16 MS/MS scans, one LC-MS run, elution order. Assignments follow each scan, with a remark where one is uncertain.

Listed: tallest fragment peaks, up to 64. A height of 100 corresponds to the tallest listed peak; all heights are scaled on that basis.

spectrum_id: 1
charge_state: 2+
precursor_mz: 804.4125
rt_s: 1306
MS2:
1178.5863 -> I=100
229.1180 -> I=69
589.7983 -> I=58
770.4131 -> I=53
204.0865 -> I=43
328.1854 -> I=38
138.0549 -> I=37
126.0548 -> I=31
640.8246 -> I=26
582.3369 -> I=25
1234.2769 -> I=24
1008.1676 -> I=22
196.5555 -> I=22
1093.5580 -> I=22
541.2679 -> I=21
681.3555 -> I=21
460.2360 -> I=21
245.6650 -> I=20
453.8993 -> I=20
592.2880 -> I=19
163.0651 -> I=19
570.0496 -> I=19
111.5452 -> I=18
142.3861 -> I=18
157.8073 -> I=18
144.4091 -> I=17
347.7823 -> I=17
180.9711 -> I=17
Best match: VEVTPSSHSTPAPAAR via the M+1 peak
Estimated probability: 90%
Share of listed intensity explained: 44%
Assignments:
y6: 582.34
y8 +ST: 770.41
y11^2+ +SSH: 541.27
y12 +P: 1178.59
y12^2+: 589.80
b2 +VE: 229.12
b3 +V: 328.19

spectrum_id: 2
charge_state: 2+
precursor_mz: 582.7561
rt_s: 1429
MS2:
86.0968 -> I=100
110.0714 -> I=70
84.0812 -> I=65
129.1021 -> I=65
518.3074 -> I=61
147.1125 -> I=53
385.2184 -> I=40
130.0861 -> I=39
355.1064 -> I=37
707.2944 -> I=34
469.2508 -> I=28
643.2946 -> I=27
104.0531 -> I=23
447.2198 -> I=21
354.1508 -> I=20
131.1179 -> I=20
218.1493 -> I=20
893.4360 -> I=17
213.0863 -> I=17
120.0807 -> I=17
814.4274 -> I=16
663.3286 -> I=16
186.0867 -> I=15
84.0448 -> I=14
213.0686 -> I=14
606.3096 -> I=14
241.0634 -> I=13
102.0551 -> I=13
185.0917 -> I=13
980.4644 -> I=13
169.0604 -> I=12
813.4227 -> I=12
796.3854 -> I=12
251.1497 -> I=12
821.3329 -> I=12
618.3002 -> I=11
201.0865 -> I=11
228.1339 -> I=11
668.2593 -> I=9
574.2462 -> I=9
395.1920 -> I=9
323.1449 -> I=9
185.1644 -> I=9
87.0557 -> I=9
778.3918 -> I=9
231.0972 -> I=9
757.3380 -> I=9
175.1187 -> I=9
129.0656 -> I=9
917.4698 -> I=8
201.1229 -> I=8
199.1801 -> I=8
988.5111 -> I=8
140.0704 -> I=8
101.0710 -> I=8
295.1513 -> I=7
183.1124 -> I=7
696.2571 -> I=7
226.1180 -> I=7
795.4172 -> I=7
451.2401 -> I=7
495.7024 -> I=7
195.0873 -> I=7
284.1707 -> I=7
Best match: C[Pyro-carbamidomethyl]PNFGHGAGHK
Estimated probability: 75%
Assignments:
y1 +K: 147.11
y2 +H: 284.17
y5 +GAG: 469.25
y6 +H: 606.31
y7 +G: 663.33
b2 +C[Pyro-carbamidomethyl]P: 241.06
b3 +N: 355.11
b6 +FGH: 696.26
y1-18: 129.10
y1-17: 130.09
a2: 213.07
a6: 668.26
GAG internal: 186.09
GHGA internal: 323.14
immonium K-17: 84.08
immonium N: 87.06
immonium H: 110.07
immonium F: 120.08

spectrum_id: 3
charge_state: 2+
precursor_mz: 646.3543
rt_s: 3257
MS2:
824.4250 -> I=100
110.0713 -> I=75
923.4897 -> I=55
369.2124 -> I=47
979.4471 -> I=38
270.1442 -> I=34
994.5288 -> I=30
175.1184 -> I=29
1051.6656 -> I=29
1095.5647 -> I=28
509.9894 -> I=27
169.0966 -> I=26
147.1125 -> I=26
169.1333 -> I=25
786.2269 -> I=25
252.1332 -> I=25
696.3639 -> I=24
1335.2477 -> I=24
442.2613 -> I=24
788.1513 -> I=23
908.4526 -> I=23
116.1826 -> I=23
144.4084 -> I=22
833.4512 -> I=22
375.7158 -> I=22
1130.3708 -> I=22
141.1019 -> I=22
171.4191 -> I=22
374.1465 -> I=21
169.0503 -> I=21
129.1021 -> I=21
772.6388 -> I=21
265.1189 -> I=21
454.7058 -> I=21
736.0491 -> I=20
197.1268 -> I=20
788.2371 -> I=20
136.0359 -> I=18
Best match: VPTAVGAAVTYSR
Estimated probability: 99%
Share of listed intensity explained: 38%
Assignments:
y1 +R: 175.12
y6: 696.36
y8 +GA: 824.43
y9 +V: 923.49
y10 +A: 994.53
y11 +T: 1095.56
b2 +VP: 197.13
b4 +TA: 369.21
a2: 169.13
PTA-18 internal: 252.13
PTA internal: 270.14

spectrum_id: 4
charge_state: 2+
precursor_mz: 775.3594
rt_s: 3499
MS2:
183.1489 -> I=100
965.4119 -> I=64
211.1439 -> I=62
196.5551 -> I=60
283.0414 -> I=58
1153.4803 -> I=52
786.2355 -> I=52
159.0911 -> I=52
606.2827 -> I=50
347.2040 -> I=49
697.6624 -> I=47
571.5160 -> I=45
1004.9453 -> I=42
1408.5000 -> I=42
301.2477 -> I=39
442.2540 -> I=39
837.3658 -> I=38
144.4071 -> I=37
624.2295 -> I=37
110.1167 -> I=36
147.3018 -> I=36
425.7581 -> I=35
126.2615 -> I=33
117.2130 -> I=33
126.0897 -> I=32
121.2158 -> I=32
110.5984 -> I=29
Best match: PLWTSETEGSDATR
Estimated probability: 85%
Share of listed intensity explained: 35%
Assignments:
y3 +ATR: 347.20
y6 +GSD: 606.28
y9 +ETE: 965.41
y11 +TS: 1153.48
b2 +PL: 211.14
a2: 183.15
immonium W: 159.09

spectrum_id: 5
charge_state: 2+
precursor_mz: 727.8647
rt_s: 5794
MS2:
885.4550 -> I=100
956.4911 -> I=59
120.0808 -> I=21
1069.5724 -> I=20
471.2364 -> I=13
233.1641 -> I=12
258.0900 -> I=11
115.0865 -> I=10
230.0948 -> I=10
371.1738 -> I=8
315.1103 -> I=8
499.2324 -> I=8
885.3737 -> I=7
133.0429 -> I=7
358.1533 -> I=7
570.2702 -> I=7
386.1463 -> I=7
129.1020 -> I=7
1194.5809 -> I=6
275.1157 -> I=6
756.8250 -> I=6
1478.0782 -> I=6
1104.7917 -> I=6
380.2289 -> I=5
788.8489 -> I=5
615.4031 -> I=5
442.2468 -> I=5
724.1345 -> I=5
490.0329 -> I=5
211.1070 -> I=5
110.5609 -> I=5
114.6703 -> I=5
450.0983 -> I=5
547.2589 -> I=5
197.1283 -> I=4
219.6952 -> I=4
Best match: AGPC[Carbamidomethyl]LAPLQWEGR
Estimated probability: 90%
Share of listed intensity explained: 65%; Specificity: one end was not made by the enzyme
Assignments:
y4: 547.26
y7 +PLQ: 885.46
y8 +A: 956.49
y9 +L: 1069.57
b4: 386.15
b5 +L: 499.23
b6 +A: 570.27
a4: 358.15
a5: 471.24
PC[Carbamidomethyl]-28 internal: 230.09
PC[Carbamidomethyl] internal: 258.09
GPC[Carbamidomethyl] internal: 315.11
PC[Carbamidomethyl]L internal: 371.17
immonium C(cam): 133.04

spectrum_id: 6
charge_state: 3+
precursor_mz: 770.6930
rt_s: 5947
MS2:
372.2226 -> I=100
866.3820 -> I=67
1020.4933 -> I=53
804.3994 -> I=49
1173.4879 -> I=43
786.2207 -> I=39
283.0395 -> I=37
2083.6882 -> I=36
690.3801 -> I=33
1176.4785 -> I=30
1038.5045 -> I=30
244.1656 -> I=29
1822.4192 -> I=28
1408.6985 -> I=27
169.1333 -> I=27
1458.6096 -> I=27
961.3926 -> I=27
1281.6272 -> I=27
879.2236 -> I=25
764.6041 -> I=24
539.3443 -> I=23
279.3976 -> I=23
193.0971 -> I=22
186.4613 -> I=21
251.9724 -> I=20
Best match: YYVHGIASFVSGYGC[Carbamidomethyl]NYPQK
Estimated probability: 90%
Share of listed intensity explained: 43%
Assignments:
y3 +PQK: 372.22
y7: 866.38
y10 +SGY: 1173.49
b7: 804.40
b9 +SF: 1038.50
b12 +VSG: 1281.63
b9-18: 1020.49

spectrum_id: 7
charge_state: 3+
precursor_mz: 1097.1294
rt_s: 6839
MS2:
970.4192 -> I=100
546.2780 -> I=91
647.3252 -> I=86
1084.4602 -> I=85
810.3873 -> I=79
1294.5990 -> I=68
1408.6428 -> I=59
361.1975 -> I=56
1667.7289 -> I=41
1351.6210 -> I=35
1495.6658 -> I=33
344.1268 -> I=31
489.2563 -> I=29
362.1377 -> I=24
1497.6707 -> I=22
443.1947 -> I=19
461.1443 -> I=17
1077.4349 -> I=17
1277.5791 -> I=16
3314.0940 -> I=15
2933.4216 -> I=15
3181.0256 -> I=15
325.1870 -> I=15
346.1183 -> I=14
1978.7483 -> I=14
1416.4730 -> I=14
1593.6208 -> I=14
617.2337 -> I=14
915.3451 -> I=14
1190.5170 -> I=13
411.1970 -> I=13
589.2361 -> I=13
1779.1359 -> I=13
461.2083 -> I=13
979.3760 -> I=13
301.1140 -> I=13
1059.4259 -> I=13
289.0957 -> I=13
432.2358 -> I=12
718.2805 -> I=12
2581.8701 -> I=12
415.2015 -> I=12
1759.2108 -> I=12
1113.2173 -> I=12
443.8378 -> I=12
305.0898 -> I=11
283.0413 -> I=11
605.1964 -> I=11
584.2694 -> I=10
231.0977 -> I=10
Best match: ETMVC[Carbamidomethyl]AGGDGVISGC[Carbamidomethyl]QGDSGGPLNC[Carbamidomethyl]YTGGAWR
Estimated probability: 75%
Assignments:
y2 +WR: 361.20
y3 +A: 432.24
y4 +G: 489.26
y5 +G: 546.28
y6 +T: 647.33
y7 +Y: 810.39
y8 +C[Carbamidomethyl]: 970.42
y9 +N: 1084.46
y11 +PL: 1294.60
y12 +G: 1351.62
y13 +G: 1408.64
y14 +S: 1495.67
y16 +GD: 1667.73
b2 +ET: 231.10
b3 +M: 362.14
b4 +V: 461.21
b11: 1077.43
b12 +I: 1190.52
y11-17: 1277.58
b3-18: 344.13
b4-18: 443.19
b11-18: 1059.43
b21-17: 1978.75
C[Carbamidomethyl]Q internal: 289.10
QGD internal: 301.11
SGC[Carbamidomethyl] internal: 305.09
PLN internal: 325.19
GC[Carbamidomethyl]Q internal: 346.12
C[Carbamidomethyl]QGD internal: 461.14

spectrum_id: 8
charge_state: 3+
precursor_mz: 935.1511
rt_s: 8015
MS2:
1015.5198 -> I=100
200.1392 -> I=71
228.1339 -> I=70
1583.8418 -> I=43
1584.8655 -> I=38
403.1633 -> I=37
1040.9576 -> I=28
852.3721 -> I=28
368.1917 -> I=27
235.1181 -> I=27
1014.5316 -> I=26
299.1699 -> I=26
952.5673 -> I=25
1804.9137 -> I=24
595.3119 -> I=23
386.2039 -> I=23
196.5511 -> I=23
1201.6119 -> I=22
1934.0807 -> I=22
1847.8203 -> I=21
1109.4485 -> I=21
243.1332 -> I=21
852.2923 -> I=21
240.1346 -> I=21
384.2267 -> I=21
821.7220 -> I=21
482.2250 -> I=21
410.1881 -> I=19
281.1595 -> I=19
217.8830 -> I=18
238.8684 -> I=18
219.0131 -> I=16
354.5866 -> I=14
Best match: NIASVC[Carbamidomethyl]LEIGYPTLASVPHSVIN[Deamidated]GYK
Estimated probability: 85%
Share of listed intensity explained: 58%
Assignments:
y4: 482.23
y5 +I: 595.31
y9: 1015.52
y11 +SV: 1201.61
y15: 1583.84
b2 +NI: 228.13
b3 +A: 299.17
b4 +S: 386.20
y19-18^2+: 1014.53
b3-18: 281.16
b4-18: 368.19
a2: 200.14
PH internal: 235.12
LE internal: 243.13
C[Carbamidomethyl]LE internal: 403.16

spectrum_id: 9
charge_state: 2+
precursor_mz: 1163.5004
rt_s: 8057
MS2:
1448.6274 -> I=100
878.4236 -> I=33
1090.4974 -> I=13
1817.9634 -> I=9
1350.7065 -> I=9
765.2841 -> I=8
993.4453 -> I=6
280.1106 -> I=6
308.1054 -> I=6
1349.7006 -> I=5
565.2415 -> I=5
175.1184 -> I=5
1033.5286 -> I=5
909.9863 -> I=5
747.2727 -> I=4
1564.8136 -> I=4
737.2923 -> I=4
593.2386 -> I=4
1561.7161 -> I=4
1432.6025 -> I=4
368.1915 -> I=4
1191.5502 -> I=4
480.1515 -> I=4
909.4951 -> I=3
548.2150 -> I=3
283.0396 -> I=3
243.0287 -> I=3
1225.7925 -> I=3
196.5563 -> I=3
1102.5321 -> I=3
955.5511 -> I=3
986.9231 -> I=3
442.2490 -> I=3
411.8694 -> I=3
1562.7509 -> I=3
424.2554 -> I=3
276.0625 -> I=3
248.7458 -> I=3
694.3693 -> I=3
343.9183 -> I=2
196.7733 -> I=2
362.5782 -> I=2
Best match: GDLGDC[Carbamidomethyl]FIPC[Carbamidomethyl]TPN[Deamidated]GC[Carbamidomethyl]MELIR
Estimated probability: 90%
Share of listed intensity explained: 65%
Assignments:
y1 +R: 175.12
y7: 878.42
y8 +N[Deamidated]: 993.45
y9 +P: 1090.50
y10 +T: 1191.55
y12 +PC[Carbamidomethyl]: 1448.63
y13 +I: 1561.72
b7: 765.28
b7-18: 747.27
a7: 737.29
DC[Carbamidomethyl] internal: 276.06
C[Carbamidomethyl]F-28 internal: 280.11
C[Carbamidomethyl]F internal: 308.11
GDC[Carbamidomethyl]F internal: 480.15

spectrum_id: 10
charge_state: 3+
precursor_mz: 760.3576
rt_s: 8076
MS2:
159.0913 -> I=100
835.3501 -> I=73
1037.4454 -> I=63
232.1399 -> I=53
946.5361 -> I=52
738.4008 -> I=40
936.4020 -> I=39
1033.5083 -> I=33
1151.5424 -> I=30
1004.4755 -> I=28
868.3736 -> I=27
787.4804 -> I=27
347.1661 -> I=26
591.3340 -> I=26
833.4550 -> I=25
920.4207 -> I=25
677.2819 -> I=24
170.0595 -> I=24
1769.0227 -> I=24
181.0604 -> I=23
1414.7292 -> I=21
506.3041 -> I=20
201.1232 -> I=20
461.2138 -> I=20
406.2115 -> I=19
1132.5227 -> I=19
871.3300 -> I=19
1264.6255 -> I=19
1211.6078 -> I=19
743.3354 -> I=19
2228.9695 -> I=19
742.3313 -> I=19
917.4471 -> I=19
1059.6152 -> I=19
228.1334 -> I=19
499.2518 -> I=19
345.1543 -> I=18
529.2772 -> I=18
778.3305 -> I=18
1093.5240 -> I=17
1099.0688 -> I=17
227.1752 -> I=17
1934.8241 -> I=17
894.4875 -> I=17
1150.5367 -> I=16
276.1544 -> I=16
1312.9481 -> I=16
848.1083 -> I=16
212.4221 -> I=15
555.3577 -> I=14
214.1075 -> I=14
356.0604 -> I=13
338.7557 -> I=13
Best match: QDPSTNVWSLITTGTTNDDGR via the M+1 peak
Estimated probability: 90%
Share of listed intensity explained: 39%
Assignments:
y2 +GR: 232.14
y3 +D: 347.17
y6 +TND: 677.28
y7 +T: 778.33
y8 +G: 835.35
y9 +T: 936.40
y10 +T: 1037.45
y11 +I: 1150.54
b7: 742.33
y11-18: 1132.52
PSTNV internal: 499.25
immonium W: 159.09
b7 M+1: 743.34
y11 M+1: 1151.54

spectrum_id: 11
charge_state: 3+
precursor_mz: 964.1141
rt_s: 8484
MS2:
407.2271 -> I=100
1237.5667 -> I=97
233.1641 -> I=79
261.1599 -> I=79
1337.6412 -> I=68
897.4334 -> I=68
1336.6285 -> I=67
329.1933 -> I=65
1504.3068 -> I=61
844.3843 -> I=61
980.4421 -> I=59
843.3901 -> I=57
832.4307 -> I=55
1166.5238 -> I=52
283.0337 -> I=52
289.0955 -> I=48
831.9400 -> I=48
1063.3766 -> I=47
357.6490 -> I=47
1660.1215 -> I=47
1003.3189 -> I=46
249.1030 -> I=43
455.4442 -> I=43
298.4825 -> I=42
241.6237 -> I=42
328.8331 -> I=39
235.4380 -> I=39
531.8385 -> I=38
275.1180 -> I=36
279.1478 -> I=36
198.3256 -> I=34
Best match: LFAC[Carbamidomethyl]QQDFSPFNVVAWHGN[Deamidated]YTPYK
Estimated probability: 85%
Share of listed intensity explained: 43%
Assignments:
y3 +PYK: 407.23
y7: 843.39
y8 +H: 980.44
y9 +W: 1166.52
y10 +A: 1237.57
y11 +V: 1336.63
y15^2+: 897.43
b2 +LF: 261.16
a2: 233.16
y11 M+1: 1337.64

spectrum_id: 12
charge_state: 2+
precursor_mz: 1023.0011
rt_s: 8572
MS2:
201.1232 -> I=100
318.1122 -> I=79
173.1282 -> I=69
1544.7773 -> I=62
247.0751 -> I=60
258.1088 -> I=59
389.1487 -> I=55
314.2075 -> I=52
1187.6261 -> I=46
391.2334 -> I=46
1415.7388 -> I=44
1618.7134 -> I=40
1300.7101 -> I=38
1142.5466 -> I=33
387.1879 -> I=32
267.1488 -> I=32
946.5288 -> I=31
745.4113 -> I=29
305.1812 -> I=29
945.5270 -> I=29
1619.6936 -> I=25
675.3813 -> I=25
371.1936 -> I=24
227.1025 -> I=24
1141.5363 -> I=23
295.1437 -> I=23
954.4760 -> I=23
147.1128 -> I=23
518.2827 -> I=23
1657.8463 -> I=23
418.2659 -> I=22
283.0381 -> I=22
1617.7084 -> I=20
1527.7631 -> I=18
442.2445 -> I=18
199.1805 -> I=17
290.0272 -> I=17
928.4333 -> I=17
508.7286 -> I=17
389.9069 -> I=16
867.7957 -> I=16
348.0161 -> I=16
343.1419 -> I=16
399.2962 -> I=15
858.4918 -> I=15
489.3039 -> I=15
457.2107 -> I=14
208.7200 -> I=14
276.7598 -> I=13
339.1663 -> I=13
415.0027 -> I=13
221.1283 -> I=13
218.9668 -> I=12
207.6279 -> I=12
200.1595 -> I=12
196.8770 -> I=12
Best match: TVILSDC[Carbamidomethyl]LGMYDWALSAK via the M+2 peak
Estimated probability: 90%
Share of listed intensity explained: 28%
Assignments:
y1 +K: 147.11
y3 +SA: 305.18
y4 +L: 418.27
y5 +A: 489.30
y6 +W: 675.38
y10: 1141.54
b2 +TV: 201.12
b3 +I: 314.21
a2: 173.13
DC[Carbamidomethyl]L internal: 389.15
y10 M+1: 1142.55

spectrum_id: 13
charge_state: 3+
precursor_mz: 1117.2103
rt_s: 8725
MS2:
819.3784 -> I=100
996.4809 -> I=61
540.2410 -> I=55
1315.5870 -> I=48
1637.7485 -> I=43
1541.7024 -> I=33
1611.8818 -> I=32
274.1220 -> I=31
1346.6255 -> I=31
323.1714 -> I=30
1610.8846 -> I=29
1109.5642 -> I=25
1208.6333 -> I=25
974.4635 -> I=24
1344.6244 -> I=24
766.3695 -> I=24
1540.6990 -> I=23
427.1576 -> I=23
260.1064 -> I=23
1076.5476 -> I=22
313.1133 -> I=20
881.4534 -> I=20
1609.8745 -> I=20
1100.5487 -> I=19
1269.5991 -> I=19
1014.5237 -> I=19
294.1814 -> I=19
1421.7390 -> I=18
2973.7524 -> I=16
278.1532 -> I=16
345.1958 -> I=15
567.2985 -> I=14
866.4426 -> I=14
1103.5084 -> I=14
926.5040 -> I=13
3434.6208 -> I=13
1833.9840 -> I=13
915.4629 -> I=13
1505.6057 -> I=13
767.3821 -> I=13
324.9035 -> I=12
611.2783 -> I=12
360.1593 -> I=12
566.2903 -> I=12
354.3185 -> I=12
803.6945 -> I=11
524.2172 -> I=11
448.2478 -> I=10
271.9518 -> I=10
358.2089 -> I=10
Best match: LC[Carbamidomethyl]PPVSGQALM[Oxidation]DLVVNPPQPDEPSYTTFMK via the M+2 peak
Estimated probability: 80%
Assignments:
y2 +MK: 278.15
y8: 974.46
y9 +E: 1103.51
y11 +PD: 1315.59
y13 +PQ: 1540.70
y14 +P: 1637.75
y14^2+: 819.38
b2 +LC[Carbamidomethyl]: 274.12
b5 +PPV: 567.30
PPV internal: 294.18
PPQ internal: 323.17
PPVSGQ internal: 566.29
y13 M+1: 1541.70

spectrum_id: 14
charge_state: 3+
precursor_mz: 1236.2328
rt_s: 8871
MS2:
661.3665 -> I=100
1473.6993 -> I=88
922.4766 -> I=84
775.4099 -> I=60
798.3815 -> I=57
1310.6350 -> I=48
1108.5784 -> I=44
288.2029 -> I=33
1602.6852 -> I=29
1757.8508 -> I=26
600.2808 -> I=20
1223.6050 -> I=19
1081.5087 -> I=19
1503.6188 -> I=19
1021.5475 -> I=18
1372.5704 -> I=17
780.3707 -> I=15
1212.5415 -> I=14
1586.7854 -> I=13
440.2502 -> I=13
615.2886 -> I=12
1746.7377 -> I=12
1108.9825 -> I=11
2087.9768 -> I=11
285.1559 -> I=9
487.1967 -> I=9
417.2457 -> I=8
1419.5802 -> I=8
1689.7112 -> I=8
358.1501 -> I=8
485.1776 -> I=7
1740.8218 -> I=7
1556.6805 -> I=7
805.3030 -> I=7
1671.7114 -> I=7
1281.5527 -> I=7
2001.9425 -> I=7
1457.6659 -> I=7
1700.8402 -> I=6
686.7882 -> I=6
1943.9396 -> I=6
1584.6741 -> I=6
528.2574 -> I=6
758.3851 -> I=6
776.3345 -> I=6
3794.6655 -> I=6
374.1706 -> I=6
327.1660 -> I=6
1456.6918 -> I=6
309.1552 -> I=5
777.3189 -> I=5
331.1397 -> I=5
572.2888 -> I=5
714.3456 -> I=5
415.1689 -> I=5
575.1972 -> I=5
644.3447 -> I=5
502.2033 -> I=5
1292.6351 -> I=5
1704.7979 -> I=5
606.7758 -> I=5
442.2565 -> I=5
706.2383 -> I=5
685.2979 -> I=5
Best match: LPTQC[Carbamidomethyl]PTPGEMC[Carbamidomethyl]MVSGW[Oxidation]GNIYSDSVFNPFELR via the M+1 peak
Estimated probability: 80%
Other contenders: LPTQC[Carbamidomethyl]PTPGEMC[Carbamidomethyl]M[Oxidation]VSGWGNIYSDSVFNPFELR via the M+1 peak (confidence 10%)
Too few site-determining ions to place the modification firmly.
Assignments under the best match:
y2 +LR: 288.20
y3 +E: 417.25
y5 +PF: 661.37
y6 +N: 775.41
y7 +F: 922.48
y8 +V: 1021.55
y9 +S: 1108.58
y10 +D: 1223.61
y11 +S: 1310.64
y12 +Y: 1473.70
y13 +I: 1586.79
y14 +N: 1700.84
y15 +G: 1757.85
b4: 440.25
b5 +C[Carbamidomethyl]: 600.28
b7 +PT: 798.38
b11: 1212.54
b12 +C[Carbamidomethyl]: 1372.57
b13 +M: 1503.62
b14 +V: 1602.69
b15 +S: 1689.71
b16 +G: 1746.74
y5-17: 644.34
y6-17: 758.39
y11-18: 1292.64
y15-17: 1740.82
b7-18: 780.37
b14-18: 1584.67
b15-18: 1671.71
a5: 572.29
GNI internal: 285.16
PTQ-18 internal: 309.16
PTQ internal: 327.17
PFE internal: 374.17
PTQC[Carbamidomethyl] internal: 487.20
PGEMC[Carbamidomethyl] internal: 575.20
PTQC[Carbamidomethyl]PT internal: 685.30
PGEMC[Carbamidomethyl]M internal: 706.24

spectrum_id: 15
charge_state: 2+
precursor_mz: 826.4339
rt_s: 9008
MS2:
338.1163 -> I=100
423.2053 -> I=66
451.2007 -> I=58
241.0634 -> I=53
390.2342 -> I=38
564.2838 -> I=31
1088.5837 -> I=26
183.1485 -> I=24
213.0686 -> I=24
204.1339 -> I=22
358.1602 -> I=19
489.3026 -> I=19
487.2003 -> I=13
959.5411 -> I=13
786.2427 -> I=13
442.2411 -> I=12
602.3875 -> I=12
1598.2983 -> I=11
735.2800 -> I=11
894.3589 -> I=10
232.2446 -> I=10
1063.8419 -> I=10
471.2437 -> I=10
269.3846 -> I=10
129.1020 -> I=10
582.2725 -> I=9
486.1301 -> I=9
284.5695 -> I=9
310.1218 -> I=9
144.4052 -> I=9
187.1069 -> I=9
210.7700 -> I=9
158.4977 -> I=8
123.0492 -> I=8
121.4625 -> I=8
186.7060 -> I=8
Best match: C[Pyro-carbamidomethyl]PPLLEDELLVSVGK
Estimated probability: 75%
Assignments:
y2 +GK: 204.13
y4 +SV: 390.23
y5 +V: 489.30
y6 +L: 602.39
y9 +DEL: 959.54
y10 +E: 1088.58
b2 +C[Pyro-carbamidomethyl]P: 241.06
b3 +P: 338.12
b4 +L: 451.20
b5 +L: 564.28
y1-18: 129.10
y2-17: 187.11
a2: 213.07
a3: 310.12
a4: 423.21
LED internal: 358.16
LLED internal: 471.24
LEDE internal: 487.20

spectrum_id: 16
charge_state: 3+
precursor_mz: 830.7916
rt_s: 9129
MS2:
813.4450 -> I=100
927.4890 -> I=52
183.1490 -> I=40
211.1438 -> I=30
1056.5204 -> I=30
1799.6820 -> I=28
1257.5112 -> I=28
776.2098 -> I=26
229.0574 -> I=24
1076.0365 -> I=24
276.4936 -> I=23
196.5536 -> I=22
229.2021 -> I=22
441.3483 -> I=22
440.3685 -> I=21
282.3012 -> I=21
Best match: PIPIFGNLLELNLENPLADLER
Estimated probability: 60%
Assignments:
y7: 813.45
y8 +N: 927.49
y9 +E: 1056.52
b2 +PI: 211.14
a2: 183.15

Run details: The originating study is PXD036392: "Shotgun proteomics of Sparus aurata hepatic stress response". The biological material was derived from Sparus aurata. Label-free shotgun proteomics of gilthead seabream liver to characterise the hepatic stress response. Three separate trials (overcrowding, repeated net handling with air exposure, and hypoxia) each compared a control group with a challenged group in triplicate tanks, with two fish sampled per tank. Liver proteins extracted in urea/thiourea/CHAPS, cleaned up, SP3 digestion with Trypsin/LysC; 500 ng peptides on nanoLC (50 cm C18 EASY-Spray) coupled to Q Exactive, positive-mode DDA top-10 HCD, label-free. The sample: material: liver; trial: net handling; time: 45 days. The digest was prepared with trypsin. Recorded on Q Exactive.